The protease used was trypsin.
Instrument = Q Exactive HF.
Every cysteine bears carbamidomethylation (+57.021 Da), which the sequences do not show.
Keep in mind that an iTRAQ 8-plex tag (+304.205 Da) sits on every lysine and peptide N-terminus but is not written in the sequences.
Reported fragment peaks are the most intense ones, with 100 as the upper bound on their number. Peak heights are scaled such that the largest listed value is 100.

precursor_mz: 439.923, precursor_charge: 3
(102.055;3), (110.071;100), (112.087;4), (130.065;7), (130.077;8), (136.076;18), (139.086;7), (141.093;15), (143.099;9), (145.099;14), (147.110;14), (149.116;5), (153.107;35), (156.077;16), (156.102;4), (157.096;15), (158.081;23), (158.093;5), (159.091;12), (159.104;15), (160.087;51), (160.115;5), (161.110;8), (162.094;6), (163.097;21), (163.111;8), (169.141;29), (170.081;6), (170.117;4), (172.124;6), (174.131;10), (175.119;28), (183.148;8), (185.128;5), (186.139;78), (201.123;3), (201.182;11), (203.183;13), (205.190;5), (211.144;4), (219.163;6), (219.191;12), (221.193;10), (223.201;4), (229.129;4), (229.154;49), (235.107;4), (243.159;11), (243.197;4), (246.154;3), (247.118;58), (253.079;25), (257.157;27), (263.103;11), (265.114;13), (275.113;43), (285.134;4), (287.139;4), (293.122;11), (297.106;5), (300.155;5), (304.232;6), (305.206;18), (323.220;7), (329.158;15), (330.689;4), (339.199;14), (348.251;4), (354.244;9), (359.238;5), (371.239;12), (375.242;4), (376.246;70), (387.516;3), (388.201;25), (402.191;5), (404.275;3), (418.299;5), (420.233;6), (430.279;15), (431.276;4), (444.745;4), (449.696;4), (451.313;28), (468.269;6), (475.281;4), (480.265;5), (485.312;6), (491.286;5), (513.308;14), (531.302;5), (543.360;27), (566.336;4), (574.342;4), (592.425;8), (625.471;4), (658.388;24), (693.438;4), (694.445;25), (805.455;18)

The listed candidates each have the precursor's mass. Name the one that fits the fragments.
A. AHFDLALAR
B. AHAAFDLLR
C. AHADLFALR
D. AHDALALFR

A: AHFDLALAR. b and y ions that find a matching peak: 14 for A, 5 for B, 7 for C and 5 for D.

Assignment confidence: near certain, 99%
Peak annotations: y1 +R = 175.119; y2 +A = 246.154; y3 +L = 359.238; y4 +A = 430.279; y5 +L = 543.360; y6 +D = 658.388; y7 +F = 805.455; b1 +A = 376.246; b2 +H = 513.308; b2^2+ = 257.157; b3^2+ +F = 330.689; b4^2+ +D = 388.201; b5^2+ +L = 444.745; b6^2+ +A = 480.265; y1-17 = 158.093; y2-17 = 229.129; a1 = 348.251; a2 = 485.312; int. DLA = 300.155; imm H = 110.071; imm R-17 = 112.087